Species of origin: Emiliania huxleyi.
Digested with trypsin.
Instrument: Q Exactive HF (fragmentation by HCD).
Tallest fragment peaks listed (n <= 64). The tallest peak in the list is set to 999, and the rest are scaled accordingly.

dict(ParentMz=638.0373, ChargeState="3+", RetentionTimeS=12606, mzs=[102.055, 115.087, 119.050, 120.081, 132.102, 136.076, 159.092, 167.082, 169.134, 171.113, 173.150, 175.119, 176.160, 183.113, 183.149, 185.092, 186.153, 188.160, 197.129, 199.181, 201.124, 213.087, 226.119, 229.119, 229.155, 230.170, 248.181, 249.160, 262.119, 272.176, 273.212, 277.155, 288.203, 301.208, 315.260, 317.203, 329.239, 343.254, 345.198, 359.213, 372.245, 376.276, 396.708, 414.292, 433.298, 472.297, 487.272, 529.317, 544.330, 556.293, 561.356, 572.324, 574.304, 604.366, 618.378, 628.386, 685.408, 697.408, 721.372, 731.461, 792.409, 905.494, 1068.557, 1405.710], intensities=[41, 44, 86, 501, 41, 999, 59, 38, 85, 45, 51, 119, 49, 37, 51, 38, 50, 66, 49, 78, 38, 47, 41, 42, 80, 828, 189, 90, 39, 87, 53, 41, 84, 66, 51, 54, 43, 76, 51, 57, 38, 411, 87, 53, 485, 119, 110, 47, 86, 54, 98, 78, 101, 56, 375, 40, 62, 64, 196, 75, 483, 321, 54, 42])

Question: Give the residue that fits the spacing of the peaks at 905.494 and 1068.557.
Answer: They sit 163.063 apart, and that matches tyrosine (Y) (residue mass 163.063).

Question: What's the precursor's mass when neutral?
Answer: 1911.090 Da, calculated as (m/z − 1.00728) × 3.

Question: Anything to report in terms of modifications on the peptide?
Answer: Yes, the peptide has a TMT 6/10/11-plex tag on the N-terminus and a TMT 6/10/11-plex tag on K14.

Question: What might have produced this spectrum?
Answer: [+229.1629]-AADSFALYIIGQGK[+229.1629]
Conf.: very high

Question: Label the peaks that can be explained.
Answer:
F immonium 120.081
Y immonium 136.076
internal IG 171.113
whole tag 230.170
internal LY-CO 249.160
a(1) 273.212
internal LY 277.155
b(1) 301.208
b(2) 372.245
y(1) 376.276
y(2) 433.298
b(3) 487.272
y(3)-NH3 544.330
b(4)-H2O 556.293
y(3) 561.356
b(4) 574.304
y(4) 618.378
b(5) 721.372
y(5) 731.461
b(6) 792.409
b(7) 905.494
b(8) 1068.557

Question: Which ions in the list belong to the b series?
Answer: b1, b2, b3, b4, b5, b6, b7 and b8.

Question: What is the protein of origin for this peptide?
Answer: Uncharacterized protein (EMIHUDRAFT_449195, R1F8V2), residues 95 to 108.

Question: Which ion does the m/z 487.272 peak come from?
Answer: m/z 487.272 is due to b(3), that is, the first 3 residues (AAD), charge 1+.

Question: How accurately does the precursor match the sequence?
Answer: Using the theoretical m/z of 638.0363, one obtains an error of +1.5 ppm.